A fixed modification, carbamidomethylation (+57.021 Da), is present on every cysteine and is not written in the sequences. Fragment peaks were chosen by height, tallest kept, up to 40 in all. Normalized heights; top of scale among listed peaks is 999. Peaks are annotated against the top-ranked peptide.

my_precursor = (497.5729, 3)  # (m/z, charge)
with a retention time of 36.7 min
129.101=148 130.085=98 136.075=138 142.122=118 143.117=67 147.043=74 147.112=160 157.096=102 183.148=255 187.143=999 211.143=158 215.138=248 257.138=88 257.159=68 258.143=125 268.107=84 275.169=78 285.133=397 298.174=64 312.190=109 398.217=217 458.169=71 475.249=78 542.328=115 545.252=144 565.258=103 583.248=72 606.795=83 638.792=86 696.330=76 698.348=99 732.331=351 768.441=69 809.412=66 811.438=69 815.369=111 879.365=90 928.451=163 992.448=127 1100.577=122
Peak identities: 147.112 y1 +K, 275.169 y2 +Q, 475.249 y4 +AE, 732.331 y6 +PC, 879.365 y7 +M[Oxidation], 992.448 y8 +L, 565.258 y9++ +H, 638.792 y10++ +F, 215.138 b2 +TI, 129.101 y1-H2O, 130.085 y1-NH3, 257.159 y2-H2O, 258.143 y2-NH3, 815.369 y7-CH4SO, 928.451 y8-CH4SO, 606.795 y10-CH4SO++, 187.143 a2, 257.138 int. FH-CO, 285.133 int. FH, 398.217 int. IFH, 458.169 int. PCAE, 545.252 int. FHLM[Oxidation]
Proposed peptide: TIFHLM[Oxidation]PCAEQK
How sure: 0.99
Monoisotopic mass: 1489.7058 Da
Matched intensity: 68%
Backbone bonds with an ion: 8 of 11
Measured neutral mass: 1489.697 Da
Order not fixed by the main ion series: T1-I2, P7-C8, A9-E10

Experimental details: Enzymatic digestion was performed using trypsin. How were the spectra acquired? On Orbitrap Fusion Lumos, using HCD.